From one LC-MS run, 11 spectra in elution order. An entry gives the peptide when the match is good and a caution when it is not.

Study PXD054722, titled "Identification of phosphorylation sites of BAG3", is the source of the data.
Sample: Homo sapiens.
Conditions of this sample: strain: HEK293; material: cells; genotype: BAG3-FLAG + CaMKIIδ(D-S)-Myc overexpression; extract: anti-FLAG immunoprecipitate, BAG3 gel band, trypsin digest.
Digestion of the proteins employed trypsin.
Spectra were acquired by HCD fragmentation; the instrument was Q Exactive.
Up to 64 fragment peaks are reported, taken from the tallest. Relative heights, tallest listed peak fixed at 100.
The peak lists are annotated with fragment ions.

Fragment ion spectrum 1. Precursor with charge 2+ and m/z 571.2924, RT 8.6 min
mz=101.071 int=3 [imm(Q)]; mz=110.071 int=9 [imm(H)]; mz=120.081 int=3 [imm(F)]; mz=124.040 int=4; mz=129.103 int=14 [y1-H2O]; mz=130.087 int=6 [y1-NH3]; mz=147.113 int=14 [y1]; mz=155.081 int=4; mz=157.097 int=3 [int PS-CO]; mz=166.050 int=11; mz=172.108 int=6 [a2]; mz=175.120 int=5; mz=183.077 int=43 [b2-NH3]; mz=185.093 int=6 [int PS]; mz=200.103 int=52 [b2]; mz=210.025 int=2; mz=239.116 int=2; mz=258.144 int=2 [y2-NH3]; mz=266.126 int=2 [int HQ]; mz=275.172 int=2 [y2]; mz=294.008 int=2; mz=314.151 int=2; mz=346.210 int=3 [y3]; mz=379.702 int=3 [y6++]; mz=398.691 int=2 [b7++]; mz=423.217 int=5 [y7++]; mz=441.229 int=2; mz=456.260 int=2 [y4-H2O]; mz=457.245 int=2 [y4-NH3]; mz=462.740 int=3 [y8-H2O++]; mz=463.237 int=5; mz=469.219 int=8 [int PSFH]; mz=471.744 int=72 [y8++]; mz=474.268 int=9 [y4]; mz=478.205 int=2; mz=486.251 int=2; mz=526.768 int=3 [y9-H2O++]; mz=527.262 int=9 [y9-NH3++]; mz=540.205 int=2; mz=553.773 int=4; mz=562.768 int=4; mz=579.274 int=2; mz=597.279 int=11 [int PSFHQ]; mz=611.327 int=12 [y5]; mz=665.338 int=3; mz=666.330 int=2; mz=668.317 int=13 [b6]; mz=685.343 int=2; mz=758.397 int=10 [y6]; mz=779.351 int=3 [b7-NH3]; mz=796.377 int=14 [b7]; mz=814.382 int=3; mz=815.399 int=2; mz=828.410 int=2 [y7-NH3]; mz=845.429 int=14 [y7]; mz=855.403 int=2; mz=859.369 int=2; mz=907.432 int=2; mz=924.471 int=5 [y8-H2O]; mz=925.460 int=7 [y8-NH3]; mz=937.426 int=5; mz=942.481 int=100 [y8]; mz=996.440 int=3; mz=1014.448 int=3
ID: AQPSFHQAQK (prob. 99%)
Mods: none; Mass error: +2.3 ppm; Explained intensity: 85%; Bonds covered: 8 of 9; Source protein: BAG family molecular chaperone regulator 3 (BAG3, O95817); Observed mass: 1140.570 Da; Order taken from the database: A1-Q2

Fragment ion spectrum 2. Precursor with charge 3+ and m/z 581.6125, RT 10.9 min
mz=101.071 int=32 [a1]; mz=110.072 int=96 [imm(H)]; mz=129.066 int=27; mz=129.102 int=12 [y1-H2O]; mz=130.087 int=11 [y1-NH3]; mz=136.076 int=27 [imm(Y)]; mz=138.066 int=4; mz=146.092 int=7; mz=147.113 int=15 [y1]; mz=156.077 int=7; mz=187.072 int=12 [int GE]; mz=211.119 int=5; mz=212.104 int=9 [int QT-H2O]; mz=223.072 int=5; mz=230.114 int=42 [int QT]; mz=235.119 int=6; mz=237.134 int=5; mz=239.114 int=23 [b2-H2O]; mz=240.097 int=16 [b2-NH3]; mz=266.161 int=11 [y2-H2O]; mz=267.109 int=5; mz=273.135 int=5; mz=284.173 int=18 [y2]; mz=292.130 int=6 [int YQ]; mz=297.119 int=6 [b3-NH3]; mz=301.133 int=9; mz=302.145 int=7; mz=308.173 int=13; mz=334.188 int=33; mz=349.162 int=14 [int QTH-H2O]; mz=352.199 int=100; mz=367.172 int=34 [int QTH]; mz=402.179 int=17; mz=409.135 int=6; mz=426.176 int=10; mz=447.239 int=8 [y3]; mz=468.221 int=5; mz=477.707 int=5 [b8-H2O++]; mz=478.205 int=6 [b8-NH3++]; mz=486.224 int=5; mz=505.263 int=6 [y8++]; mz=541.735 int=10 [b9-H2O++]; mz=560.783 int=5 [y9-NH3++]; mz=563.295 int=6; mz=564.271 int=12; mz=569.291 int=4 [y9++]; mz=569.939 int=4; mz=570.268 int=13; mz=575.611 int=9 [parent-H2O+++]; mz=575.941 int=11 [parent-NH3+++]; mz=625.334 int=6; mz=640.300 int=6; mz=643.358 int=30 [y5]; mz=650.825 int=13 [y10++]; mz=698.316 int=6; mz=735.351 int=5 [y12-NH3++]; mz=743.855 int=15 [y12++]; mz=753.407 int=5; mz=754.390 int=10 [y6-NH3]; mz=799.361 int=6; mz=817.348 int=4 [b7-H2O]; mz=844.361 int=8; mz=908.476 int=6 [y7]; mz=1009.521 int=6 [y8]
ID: QQGEYQTHQPVYHK (prob. 99%)
Mods: none; Mass error: -0.9 ppm; Explained intensity: 61%; Bonds covered: 9 of 13; Source protein: BAG family molecular chaperone regulator 3 (BAG3, O95817); Observed mass: 1741.816 Da; Order taken from the database: G3-E4, H8-Q9, P10-V11

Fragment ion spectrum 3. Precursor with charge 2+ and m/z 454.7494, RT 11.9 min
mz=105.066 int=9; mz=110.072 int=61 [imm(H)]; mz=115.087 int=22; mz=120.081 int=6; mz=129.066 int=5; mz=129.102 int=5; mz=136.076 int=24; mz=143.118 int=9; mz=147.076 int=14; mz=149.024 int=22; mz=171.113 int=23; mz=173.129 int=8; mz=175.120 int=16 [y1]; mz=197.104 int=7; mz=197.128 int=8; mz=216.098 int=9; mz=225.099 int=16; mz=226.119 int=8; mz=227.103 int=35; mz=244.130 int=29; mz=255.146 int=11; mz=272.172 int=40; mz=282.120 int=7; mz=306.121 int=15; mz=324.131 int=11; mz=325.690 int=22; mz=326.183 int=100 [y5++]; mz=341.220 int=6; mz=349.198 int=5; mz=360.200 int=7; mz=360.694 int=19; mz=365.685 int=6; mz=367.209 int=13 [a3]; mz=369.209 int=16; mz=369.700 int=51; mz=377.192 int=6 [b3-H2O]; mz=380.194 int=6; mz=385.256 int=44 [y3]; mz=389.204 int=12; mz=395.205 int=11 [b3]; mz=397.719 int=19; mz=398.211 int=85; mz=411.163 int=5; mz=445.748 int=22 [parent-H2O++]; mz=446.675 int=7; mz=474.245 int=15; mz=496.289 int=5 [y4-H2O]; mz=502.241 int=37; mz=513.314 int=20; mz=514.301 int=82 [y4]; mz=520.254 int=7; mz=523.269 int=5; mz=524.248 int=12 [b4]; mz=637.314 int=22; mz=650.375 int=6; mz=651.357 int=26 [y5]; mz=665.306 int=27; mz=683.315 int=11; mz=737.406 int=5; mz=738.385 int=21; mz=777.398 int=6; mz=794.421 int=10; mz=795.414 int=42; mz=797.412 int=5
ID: KEHQ(deam)PLR (prob. 90%)
Mods: deamidation on Q4; Mass error: -3.6 ppm; Explained intensity: 32%; Bonds covered: 4 of 6; Source protein: Microtubule-actin cross-linking factor 1, isoforms 1/2/3/4/5 (MACF1, Q9UPN3); Observed mass: 907.484 Da; Order taken from the database: K1-E2, P5-L6

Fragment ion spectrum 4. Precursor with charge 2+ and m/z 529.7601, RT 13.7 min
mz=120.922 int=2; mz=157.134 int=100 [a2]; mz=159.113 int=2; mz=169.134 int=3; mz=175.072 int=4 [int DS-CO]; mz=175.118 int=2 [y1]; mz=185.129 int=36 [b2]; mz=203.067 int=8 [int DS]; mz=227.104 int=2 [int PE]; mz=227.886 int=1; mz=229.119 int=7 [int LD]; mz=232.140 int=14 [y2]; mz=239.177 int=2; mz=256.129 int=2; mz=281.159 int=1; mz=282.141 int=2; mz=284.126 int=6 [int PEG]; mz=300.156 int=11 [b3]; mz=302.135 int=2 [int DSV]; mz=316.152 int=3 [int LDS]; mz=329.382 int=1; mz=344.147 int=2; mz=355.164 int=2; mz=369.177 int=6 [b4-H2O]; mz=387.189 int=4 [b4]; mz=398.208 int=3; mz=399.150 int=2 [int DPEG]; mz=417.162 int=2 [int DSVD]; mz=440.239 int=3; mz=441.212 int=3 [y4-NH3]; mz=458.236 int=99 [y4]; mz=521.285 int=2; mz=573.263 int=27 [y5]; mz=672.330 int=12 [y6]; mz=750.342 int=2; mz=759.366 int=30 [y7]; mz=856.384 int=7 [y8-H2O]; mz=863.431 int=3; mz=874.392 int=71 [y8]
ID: ALDSVDPEGR (prob. 99%)
Mods: none; Mass error: +1.6 ppm; Explained intensity: 93%; Bonds covered: 7 of 9; Source protein: BAG family molecular chaperone regulator 3 (BAG3, O95817); Observed mass: 1057.506 Da; Order taken from the database: A1-L2, P7-E8

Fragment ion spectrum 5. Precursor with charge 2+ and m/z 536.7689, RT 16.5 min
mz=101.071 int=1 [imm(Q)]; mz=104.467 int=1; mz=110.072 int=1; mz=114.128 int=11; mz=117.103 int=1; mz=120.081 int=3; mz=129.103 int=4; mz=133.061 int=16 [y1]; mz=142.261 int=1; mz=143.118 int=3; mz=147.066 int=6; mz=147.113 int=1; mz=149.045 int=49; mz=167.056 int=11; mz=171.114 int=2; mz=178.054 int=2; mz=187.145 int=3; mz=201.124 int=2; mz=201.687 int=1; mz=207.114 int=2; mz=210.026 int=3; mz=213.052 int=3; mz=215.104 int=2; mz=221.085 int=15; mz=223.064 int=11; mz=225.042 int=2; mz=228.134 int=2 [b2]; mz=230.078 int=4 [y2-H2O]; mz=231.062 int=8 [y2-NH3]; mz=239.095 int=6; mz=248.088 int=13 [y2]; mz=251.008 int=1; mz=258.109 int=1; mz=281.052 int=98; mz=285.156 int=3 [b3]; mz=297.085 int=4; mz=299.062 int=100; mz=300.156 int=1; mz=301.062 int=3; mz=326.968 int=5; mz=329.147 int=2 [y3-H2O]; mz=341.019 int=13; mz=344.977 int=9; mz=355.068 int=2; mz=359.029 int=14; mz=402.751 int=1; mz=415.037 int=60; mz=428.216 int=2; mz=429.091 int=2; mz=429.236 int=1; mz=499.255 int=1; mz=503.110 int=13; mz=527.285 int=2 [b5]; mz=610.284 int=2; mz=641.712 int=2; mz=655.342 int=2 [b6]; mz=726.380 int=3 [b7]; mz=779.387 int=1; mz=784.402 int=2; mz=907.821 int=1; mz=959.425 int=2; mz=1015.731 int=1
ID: VQGLEQAVDN (prob. 90%)
Mods: none; Mass error: +3.3 ppm; Explained intensity: 10%; Bonds covered: 7 of 9; Source protein: BAG family molecular chaperone regulator 3 (BAG3, O95817); Observed mass: 1071.523 Da; Order taken from the database: V1-Q2, L4-E5

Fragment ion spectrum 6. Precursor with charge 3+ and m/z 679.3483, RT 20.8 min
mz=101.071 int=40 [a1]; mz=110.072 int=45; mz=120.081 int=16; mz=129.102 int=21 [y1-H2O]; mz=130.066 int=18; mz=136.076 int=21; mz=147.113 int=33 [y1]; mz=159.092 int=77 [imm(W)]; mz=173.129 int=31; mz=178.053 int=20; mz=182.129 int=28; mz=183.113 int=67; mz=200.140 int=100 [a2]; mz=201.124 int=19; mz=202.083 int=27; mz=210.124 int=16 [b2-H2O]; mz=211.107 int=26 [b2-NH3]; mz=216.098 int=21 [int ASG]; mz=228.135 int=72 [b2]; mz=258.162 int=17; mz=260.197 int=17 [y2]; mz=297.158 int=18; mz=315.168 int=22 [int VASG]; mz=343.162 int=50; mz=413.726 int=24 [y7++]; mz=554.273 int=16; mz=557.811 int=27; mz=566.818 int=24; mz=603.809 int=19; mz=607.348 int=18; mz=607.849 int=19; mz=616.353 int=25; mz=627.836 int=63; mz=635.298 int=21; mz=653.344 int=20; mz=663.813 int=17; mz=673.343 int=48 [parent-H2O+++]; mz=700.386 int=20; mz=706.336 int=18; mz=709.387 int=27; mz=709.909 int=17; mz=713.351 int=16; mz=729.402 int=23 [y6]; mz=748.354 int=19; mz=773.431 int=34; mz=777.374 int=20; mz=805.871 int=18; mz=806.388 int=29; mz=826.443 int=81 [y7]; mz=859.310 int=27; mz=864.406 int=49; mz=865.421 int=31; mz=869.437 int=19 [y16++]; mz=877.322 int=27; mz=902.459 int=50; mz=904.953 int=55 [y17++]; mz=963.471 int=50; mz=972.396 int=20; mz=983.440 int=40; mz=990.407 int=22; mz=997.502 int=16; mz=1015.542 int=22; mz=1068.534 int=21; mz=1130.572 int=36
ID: QVASGNGDRDPLPPGWEIK (prob. 80%)
Observed mass: 2035.023 Da

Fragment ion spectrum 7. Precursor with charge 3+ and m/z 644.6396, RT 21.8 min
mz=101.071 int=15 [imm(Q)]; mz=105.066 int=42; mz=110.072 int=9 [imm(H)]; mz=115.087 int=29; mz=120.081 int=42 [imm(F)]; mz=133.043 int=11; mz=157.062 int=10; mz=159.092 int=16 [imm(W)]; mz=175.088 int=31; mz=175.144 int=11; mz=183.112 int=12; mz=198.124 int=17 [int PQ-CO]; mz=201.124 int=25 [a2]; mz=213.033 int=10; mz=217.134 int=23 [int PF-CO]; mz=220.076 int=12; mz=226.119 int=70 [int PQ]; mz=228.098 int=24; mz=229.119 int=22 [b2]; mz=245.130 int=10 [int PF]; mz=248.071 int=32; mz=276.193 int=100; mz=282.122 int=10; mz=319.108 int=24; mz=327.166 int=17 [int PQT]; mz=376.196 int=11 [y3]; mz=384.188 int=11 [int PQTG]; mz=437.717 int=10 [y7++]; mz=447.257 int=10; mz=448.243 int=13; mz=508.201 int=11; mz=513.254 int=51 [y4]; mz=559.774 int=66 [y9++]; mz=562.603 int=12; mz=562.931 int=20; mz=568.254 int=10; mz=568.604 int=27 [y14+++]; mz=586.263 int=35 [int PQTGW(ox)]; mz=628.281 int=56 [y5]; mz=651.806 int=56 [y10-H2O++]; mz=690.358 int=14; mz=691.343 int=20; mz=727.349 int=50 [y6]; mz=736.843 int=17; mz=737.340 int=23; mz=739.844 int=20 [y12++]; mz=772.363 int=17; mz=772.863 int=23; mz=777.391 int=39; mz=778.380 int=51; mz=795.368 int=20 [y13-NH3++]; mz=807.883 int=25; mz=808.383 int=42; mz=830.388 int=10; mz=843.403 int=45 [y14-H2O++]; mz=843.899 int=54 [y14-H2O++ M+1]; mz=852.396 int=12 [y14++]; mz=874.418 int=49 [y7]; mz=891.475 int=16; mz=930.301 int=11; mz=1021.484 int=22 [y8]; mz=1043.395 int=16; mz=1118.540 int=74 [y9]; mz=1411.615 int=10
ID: IDPQTGW(ox)PFFVDHNSR (prob. 70%)
Observed mass: 1930.897 Da

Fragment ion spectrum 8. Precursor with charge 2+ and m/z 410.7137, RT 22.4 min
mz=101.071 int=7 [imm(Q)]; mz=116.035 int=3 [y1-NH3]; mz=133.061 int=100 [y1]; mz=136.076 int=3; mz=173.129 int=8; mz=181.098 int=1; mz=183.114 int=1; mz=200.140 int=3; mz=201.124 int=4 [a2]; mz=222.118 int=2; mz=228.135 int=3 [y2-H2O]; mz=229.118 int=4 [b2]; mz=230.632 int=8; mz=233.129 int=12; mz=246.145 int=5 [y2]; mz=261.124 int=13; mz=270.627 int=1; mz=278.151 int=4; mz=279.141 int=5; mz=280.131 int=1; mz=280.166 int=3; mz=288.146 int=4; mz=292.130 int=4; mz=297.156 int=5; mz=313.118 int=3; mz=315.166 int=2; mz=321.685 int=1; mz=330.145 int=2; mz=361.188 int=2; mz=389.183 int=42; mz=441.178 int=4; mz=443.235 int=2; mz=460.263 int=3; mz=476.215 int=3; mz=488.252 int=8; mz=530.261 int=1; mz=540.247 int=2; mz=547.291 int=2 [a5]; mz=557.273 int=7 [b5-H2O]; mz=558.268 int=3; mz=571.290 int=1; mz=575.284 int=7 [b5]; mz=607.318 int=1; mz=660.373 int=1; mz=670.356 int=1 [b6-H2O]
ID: DIQAFLN (prob. 80%)
Observed mass: 819.413 Da

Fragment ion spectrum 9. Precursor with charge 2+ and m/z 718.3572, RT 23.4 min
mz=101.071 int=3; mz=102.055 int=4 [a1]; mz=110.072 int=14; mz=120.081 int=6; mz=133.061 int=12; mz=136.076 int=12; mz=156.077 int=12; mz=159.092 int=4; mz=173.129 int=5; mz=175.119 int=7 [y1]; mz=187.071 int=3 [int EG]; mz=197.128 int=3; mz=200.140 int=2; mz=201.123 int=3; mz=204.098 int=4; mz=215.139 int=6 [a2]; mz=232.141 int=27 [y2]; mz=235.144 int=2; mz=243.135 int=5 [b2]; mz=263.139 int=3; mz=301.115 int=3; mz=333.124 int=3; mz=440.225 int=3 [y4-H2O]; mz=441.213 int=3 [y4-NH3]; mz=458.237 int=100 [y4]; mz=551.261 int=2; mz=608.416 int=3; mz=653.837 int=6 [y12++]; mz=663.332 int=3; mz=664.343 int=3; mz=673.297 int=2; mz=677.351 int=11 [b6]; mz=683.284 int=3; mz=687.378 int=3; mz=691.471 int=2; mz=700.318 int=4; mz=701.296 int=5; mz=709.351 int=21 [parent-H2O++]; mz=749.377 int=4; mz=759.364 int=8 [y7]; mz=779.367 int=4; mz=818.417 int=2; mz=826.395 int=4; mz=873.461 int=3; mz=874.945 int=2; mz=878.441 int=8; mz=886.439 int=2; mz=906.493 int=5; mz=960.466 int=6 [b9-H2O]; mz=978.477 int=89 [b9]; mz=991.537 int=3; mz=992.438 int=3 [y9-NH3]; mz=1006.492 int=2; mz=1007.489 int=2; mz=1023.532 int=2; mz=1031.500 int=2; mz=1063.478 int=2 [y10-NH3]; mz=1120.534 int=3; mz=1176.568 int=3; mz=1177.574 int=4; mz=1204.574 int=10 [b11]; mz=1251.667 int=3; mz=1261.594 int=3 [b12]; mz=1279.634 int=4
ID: ELLALDSVDPEGR and a sodium ion in place of a proton (+21.982 Da), position not fixed by the fragments (prob. 90%)
Source protein: BAG family molecular chaperone regulator 3 (BAG3, O95817); Observed mass: 1434.700 Da

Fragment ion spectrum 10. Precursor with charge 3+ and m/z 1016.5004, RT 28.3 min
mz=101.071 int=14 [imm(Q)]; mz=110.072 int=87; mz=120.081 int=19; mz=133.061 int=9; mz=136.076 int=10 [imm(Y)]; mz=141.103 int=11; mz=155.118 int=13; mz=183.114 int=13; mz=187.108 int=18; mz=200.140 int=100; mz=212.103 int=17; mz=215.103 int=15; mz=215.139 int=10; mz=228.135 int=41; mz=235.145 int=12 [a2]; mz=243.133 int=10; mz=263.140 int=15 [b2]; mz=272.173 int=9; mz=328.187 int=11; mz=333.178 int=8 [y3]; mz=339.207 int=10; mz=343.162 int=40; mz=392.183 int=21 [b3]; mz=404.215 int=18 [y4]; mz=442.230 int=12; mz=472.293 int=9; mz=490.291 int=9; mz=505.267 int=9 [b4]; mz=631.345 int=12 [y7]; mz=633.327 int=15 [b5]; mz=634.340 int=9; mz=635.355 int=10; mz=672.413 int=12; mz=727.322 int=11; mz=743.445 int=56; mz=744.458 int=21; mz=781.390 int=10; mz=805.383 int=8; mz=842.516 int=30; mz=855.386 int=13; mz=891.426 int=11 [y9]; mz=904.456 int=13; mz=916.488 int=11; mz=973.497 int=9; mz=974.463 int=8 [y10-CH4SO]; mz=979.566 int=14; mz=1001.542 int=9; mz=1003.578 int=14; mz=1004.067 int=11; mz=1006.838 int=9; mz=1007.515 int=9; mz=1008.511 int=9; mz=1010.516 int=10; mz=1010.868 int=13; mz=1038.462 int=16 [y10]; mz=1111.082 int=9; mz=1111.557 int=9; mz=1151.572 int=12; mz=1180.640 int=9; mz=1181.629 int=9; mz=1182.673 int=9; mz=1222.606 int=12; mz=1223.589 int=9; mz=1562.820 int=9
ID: VYELQPSNLEADQPLQAIM(ox)EMGAVAADK (prob. 85%)
Mods: oxidation on M19; Mass error: +5.5 ppm; Explained intensity: 16%; Bonds covered: 9 of 27; Source protein: BAG family molecular chaperone regulator 3 (BAG3, O95817); Observed mass: 3046.479 Da; Order taken from the database: V1-Y2, P6-I18, E20-M21, G22-V24, A26-K28

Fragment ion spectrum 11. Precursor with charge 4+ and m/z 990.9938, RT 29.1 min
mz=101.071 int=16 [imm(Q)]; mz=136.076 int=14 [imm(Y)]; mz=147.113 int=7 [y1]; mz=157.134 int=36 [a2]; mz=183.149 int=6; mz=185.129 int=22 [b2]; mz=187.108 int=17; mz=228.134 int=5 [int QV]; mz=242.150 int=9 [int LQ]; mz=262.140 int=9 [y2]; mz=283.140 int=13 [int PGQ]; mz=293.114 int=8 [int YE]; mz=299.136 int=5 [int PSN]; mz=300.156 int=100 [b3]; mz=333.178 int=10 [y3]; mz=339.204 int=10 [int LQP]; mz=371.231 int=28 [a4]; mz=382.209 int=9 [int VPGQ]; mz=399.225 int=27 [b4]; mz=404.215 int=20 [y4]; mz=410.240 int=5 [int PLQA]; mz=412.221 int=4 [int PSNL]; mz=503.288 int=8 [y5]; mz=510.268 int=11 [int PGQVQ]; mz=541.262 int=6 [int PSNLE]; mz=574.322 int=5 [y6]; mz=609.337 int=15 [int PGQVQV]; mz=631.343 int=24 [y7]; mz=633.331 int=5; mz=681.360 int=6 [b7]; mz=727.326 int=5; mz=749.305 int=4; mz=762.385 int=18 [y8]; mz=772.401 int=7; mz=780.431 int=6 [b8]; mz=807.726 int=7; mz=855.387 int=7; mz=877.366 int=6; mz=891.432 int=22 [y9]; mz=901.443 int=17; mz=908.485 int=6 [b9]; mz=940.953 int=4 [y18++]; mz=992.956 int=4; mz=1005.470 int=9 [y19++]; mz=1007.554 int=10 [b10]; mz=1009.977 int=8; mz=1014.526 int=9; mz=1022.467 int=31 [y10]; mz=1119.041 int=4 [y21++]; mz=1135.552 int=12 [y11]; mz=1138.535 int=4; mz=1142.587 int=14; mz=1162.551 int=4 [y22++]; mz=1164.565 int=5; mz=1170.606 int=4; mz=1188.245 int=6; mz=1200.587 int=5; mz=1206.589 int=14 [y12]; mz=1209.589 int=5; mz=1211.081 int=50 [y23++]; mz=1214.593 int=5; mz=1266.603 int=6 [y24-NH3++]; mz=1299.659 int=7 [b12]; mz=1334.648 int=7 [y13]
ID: AIDVPGQVQVYELQPSNLEADQPLQAIMEMGAVAADK + a sodium ion in place of a proton (+21.982 Da) (site open) (prob. 90%)
Source protein: BAG family molecular chaperone regulator 3 (BAG3, O95817); Observed mass: 3959.946 Da